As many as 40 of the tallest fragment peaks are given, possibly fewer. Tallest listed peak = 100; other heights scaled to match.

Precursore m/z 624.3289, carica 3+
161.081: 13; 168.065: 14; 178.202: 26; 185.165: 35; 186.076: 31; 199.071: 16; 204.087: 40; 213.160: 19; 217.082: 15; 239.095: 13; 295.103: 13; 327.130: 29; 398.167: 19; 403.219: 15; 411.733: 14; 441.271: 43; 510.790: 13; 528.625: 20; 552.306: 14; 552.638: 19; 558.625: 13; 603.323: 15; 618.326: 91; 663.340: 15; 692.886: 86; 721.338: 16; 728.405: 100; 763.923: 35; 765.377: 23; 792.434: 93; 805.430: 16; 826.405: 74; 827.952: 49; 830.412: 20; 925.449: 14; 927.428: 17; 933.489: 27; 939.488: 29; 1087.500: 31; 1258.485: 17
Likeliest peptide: ESAGAAGNVVREKAEQVR - good
PTMs: none
Elemental formula: C76H131N27O28
Monoisotopic mass: 1869.9657 Da
Backbone bonds with an ion: 5 of 17
Organism: Physcomitrium patens
Neutral mass: 1869.965 Da
Order not fixed by the main ion series: E1-S2, G7-R18
Ions assigned: {"692.886": "y12 2+", "728.405": "y13 2+ +A", "763.923": "y14 2+ +A", "792.434": "y15 2+ +G", "528.625": "y15 3+", "827.952": "y16 2+ +A", "552.306": "y16 3+", "217.082": "b2 +ES", "199.071": "b2-H2O", "327.130": "b4-H2O", "398.167": "b5-H2O", "618.326": "p-H2O 3+", "552.638": "y16 3+ isotope"}

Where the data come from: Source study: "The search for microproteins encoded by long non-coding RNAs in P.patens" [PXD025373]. Species: Physcomitrium patens. Experimental condition: material: gametophore; extract: endogenous peptides. No protease digestion was performed before the peptides were measured. Fragment spectra were generated by HCD and measured on Q Exactive HF.